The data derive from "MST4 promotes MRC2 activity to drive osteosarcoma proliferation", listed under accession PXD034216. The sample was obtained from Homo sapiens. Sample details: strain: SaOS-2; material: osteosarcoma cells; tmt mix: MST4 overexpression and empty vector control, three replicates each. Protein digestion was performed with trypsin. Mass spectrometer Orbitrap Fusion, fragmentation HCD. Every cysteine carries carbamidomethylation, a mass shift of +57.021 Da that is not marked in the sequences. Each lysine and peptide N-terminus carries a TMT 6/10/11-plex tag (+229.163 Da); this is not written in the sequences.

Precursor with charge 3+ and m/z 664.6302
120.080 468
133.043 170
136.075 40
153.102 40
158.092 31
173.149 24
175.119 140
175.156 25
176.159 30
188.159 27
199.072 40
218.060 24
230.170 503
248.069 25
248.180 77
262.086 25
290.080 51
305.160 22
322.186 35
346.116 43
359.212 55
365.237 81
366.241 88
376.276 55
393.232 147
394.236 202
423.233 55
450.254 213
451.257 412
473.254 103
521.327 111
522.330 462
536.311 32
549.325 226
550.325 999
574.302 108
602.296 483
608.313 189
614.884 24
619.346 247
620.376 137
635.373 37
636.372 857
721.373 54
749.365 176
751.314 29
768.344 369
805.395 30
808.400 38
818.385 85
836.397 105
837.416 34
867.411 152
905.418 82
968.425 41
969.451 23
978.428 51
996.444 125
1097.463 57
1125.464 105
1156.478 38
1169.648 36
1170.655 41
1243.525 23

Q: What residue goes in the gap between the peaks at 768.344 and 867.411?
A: Difference 99.067, in line with valine (V) (residue mass 99.068).

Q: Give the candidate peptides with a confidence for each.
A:
  ENEFSCEVCGQTFR, 99%

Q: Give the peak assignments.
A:
m/z 120.080: imm(F)
m/z 133.043: imm(C(cam))
m/z 158.092: y1-NH3
m/z 175.119: y1
m/z 230.170: whole tag
m/z 305.160: y2-NH3
m/z 322.186: y2
m/z 346.116: int(CGQ)
m/z 359.212: b1
m/z 423.233: y3
m/z 473.254: b2
m/z 574.302: a3
m/z 602.296: b3
m/z 608.313: y5
m/z 721.373: a4
m/z 749.365: b4
m/z 751.314: y6-NH3
m/z 768.344: y6
m/z 808.400: a5
m/z 818.385: b5-H2O
m/z 836.397: b5
m/z 867.411: y7
m/z 996.444: prec(2+)
m/z 1125.464: b7
m/z 1156.478: y9
m/z 1243.525: y10

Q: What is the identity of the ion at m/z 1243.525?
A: That's y10 at m/z 1243.525, in other words the last 10 residues (SCEVCGQTFR), charge 1+.